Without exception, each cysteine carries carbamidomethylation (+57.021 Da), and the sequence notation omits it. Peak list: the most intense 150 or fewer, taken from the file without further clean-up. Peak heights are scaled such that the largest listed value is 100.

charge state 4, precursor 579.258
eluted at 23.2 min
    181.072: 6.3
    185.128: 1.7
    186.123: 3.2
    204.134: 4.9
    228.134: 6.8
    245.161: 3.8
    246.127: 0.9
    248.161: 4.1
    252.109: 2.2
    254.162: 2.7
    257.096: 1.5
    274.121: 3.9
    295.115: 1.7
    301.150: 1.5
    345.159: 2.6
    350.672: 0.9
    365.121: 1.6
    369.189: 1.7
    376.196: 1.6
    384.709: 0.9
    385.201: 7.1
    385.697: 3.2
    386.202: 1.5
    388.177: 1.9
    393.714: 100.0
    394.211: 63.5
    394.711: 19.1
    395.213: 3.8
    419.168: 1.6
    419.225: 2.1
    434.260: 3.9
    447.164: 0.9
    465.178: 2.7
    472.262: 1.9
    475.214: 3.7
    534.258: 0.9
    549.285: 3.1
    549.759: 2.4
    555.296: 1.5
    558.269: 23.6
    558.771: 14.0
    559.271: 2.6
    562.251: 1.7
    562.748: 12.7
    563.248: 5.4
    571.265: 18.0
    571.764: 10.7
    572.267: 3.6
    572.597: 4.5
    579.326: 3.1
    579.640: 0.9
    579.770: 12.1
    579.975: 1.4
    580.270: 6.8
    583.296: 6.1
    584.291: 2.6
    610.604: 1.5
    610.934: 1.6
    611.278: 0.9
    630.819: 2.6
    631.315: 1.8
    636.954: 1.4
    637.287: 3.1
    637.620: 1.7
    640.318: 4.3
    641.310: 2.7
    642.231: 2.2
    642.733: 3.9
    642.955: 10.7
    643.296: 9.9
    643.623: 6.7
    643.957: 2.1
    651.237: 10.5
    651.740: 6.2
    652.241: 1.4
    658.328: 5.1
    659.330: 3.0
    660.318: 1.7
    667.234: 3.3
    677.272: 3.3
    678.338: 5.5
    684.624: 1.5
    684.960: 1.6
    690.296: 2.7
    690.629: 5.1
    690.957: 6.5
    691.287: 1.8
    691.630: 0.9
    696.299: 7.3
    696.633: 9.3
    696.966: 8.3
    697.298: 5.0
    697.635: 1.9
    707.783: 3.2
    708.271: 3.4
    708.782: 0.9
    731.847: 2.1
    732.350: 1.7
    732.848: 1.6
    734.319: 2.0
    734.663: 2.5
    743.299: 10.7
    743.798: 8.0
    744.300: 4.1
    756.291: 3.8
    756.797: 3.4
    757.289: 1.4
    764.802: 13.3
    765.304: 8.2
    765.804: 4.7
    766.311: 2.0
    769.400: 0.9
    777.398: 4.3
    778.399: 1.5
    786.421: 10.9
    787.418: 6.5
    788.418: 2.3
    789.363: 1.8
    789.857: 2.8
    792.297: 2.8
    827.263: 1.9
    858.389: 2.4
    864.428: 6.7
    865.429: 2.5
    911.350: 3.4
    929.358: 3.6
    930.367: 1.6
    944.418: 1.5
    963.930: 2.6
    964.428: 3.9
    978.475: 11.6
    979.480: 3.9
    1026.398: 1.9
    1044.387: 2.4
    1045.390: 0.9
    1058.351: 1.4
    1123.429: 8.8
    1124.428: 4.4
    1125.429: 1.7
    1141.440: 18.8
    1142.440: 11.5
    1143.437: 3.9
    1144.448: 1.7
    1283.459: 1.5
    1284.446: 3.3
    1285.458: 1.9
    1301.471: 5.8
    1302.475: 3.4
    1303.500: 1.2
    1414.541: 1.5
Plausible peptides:
#1 (carb)-ALCPDHDSDSSGKDPRNSQGK, very strong, 99%
Chemical formula: C90H144N32O38S
Source protein: Zinc transporter ZIP6 (SLC39A6, Q13433)
Observed mass: 2313.003 Da
Identified fragments: y2 = 204.134, y4 = 419.225, y7 = 786.421, y7²⁺ = 393.714, y12²⁺ = 630.819, y14²⁺ = 731.847, y15²⁺ = 789.363, y17³⁺ = 610.604, y18²⁺ = 963.930, y18³⁺ = 642.955, y19³⁺ = 696.299, b2 = 228.134, b14²⁺ = 764.802, y2-H2O = 186.123, y7-NH3 = 769.400, y7-H2O²⁺ = 384.709, y7-NH3²⁺ = 385.201, b14-NH3²⁺ = 756.291, internal LC-CO = 246.127, internal PR = 254.162, internal LC = 274.121, internal GKD = 301.150, internal DPR = 369.189, internal PRNSQ = 583.296, internal PRNSQG = 640.318, internal PDHDSD = 667.234, y17³⁺ M+1 = 610.934, y12²⁺ M+1 = 631.315, y19³⁺ M+1 = 696.633, y19³⁺ M+2 = 696.966, y19³⁺ M+3 = 697.298, y14²⁺ M+1 = 732.350, y14²⁺ M+2 = 732.848, b14-NH3²⁺ M+1 = 756.797, b14²⁺ M+1 = 765.304, b14²⁺ M+2 = 765.804, b14²⁺ M+3 = 766.311, y7 M+1 = 787.418, y7 M+2 = 788.418, y18²⁺ M+1 = 964.428

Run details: The sample was obtained from Homo sapiens. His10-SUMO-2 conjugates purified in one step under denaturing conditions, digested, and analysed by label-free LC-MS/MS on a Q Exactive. The peptides result from digestion with trypsin. The method of fragmentation was HCD.